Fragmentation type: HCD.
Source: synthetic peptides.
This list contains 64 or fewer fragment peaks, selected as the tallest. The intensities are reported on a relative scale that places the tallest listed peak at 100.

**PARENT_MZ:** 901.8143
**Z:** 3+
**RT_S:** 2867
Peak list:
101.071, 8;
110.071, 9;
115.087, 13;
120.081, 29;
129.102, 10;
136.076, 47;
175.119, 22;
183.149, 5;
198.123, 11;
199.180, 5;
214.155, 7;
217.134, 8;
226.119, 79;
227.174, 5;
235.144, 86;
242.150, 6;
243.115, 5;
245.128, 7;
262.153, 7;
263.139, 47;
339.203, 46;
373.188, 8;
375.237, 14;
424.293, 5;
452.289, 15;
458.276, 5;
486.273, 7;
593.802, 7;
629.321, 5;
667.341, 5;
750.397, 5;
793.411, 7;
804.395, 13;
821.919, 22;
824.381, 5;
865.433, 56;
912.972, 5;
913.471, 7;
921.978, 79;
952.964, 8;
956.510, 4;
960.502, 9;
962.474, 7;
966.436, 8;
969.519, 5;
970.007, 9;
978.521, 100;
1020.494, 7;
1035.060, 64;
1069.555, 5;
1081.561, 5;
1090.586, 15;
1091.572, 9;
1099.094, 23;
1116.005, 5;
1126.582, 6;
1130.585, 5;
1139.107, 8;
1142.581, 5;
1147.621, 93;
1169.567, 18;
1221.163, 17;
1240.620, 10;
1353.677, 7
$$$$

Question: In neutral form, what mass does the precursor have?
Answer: 2702.421 Da = 3 × (m/z − 1.00728).

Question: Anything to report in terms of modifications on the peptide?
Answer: None.

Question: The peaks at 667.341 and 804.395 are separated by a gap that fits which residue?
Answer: The gap is 137.054, which matches histidine (H), residue mass 137.059.

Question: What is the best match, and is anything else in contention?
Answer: YVFPQIILSGSQLAPERHYEISR
Probability: 99%

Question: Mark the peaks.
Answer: 978.521 = y17^2 | 1147.621 = y20^2 | 235.144 = a2 | 226.119 = int(PQ) | 921.978 = y16^2 | 1035.060 = y18^2 | 865.433 = y15^2 | 263.139 = b2 | 136.076 = immonium Y | 339.203 = int(PQI) | 120.081 = immonium F | 1099.094 = y19^2 | 821.919 = y14^2 | 175.119 = y1 | 1169.567 = y9-NH3 | 1221.163 = y21^2 | 452.289 = int(PQII) | 1090.586 = y19-NH3^2 | 375.237 = y3 | 804.395 = y6 | 198.123 = int(PQ-CO) | 1240.620 = y10-NH3 | 110.071 = immonium H | 960.502 = y7 | 970.007 = y17-NH3^2 | 1091.572 = b19-H2O^2 | 1139.107 = y20-NH3^2 | 373.188 = int(FPQ) | 101.071 = immonium Q | 593.802 = y9^2 | 214.155 = int(QI-CO) | 1353.677 = y11-NH3 | 486.273 = y4-H2O | 262.153 = y2 | 913.471 = y16-NH3^2 | 245.128 = b2-H2O | 793.411 = y13^2 | 242.150 = int(QI) | 629.321 = y10^2 | 199.180 = int(II-CO) | 667.341 = y5 | 912.972 = y16-H2O^2 | 969.519 = y17-H2O^2 | 227.174 = int(II)